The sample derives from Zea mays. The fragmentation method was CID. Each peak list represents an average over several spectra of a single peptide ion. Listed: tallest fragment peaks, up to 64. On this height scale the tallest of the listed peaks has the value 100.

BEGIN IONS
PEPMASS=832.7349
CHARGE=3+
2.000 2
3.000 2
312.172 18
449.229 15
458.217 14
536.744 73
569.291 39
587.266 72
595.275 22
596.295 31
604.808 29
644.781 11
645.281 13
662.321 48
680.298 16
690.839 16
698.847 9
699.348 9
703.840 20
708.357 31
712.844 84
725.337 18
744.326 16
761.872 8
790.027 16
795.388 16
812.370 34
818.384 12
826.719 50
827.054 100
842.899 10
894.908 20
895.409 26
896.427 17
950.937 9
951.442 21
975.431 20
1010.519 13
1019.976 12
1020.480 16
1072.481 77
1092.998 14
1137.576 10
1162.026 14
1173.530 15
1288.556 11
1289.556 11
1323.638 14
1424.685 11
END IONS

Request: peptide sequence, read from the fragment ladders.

Precursor record: m/z 832.7349 | charge 3+ | neutral mass 2495.183 Da.

We read the y series from the C-terminus, starting from water plus a proton (19.018):
y2 312.172: +293.154 = possibly H + R (order not shown)
y3 449.229: +137.057 = H
y4 596.295: +147.066 = F
y5 725.337: +129.042 = E
y6 812.370: +87.033 = S
y7 975.431: +163.061 = Y
y8 1072.481: +97.050 = P
y9 1173.530: +101.049 = T
y10 1288.556: +115.026 = D
Whole peptide (MH+) minus the last y ion: 1207.63 = residues not identified by this step

The b ladder begins at 1.007 (a proton) and is read from the N-terminus:
b? 458.217: +457.210 = residues not identified by this step
b? 595.275: +137.058 = H
b? 708.357: +113.082 = L/I
b? 795.388: +87.031 = S
b? 896.427: +101.039 = T
b? 1137.576: +241.149 = possibly L/I + Q (order not shown)
b? 1323.638: +186.062 = possibly W, or A + D, or E + G (order not shown)
b? 1424.685: +101.047 = T

Between the cleavages of b 1137.576 and y 1288.556, by the precursor mass: 71.07 = A

These steps get as far as [457.210]HLST[241.149]ADTPYSEFH[293.154], leaving the gaps open. Any L could be I.

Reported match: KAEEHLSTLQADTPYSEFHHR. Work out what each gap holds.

- KAEE: calculated 457.217, observed 457.210
- LQ: calculated 241.143, observed 241.149
- HR: calculated 293.160, observed 293.154
Its calculated mass is 2495.183 Da, and the precursor gives 2495.183.

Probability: 99%
Assignments: 312.17: y2, 449.23: y3, 458.22: b4, 536.74: y8++, 569.29: b10++, 587.27: y9++, 595.28: b5, 596.30: y4, 604.81: b11++, 644.78: y10++, 645.28: y10++ isotope, 662.32: b12++, 680.30: y11++, 703.84: b13-H2O++, 708.36: b6, 712.84: b13++, 725.34: y5, 744.33: y12++, 790.03: y20+++, 795.39: b7, 812.37: y6, 826.72: precursor-H2O+++, 827.05: precursor-NH3+++, 842.90: b15++, 894.91: y15++, 895.41: y15++ isotope, 896.43: b8, 950.94: b17++, 951.44: y16++, 975.43: y7, 1019.98: y17++, 1020.48: y17++ isotope, 1072.48: y8, 1093.00: b19++, 1137.58: b10, 1173.53: y9, 1288.56: y10, 1289.56: y10 isotope, 1323.64: b12, 1424.69: b13